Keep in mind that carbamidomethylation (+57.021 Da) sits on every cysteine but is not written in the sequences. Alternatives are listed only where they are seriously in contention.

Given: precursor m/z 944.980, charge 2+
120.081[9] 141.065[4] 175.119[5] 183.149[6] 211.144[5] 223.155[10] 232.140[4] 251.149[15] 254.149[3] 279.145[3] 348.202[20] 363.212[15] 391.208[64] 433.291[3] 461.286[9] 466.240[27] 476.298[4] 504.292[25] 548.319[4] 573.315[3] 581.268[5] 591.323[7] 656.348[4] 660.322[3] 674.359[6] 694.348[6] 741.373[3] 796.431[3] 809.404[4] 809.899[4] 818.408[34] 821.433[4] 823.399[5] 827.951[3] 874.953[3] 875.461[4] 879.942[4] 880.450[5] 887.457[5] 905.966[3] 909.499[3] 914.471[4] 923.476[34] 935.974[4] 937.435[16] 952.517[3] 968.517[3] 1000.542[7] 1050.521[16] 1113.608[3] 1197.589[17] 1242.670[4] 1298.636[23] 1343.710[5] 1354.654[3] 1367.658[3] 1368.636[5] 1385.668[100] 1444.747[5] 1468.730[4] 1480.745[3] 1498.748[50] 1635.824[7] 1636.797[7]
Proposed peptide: [+43.0058]-PLHISTFINELDSGFR 99%
Modified residues: carbamylation on the N-terminus
Chemical formula: C85H129N23O26
Protein match: Translin (TSN, Q15631)
Protein positions: 167-182
Taxon: Homo sapiens
Measured neutral mass: 1887.945 Da
Stretches of unproven order: S13-F15
Peak labels: 120.081 -> F immonium | 141.065 -> b1 | 175.119 -> y1 | 223.155 -> int. LH-28 | 251.149 -> int. LH | 254.149 -> b2 | 363.212 -> a3 | 391.208 -> b3 | 466.240 -> y4 | 476.298 -> a4 | 504.292 -> b4 | 573.315 -> b5-18 | 581.268 -> y5 | 591.323 -> b5 | 674.359 -> b6-18 | 694.348 -> y6 | 741.373 -> y13-17^2 | 809.404 -> y14-18^2 | 809.899 -> y14-17^2 | 818.408 -> y14^2 | 821.433 -> b7-18 | 823.399 -> y7 | 874.953 -> y15^2 | 875.461 -> y15^2 M+1 | 935.974 -> precursor-18^2 | 937.435 -> y8 | 952.517 -> b8 | 1050.521 -> y9 | 1197.589 -> y10 | 1298.636 -> y11 | 1367.658 -> y12-18 | 1368.636 -> y12-17 | 1385.668 -> y12 | 1480.745 -> y13-18 | 1498.748 -> y13 | 1635.824 -> y14

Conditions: Sample: Homo sapiens. Experimental condition: run type: fraction series; strain: HEK293; material: cells; fraction: 05. The peptides come from proteins digested with trypsin. Fragmented using HCD.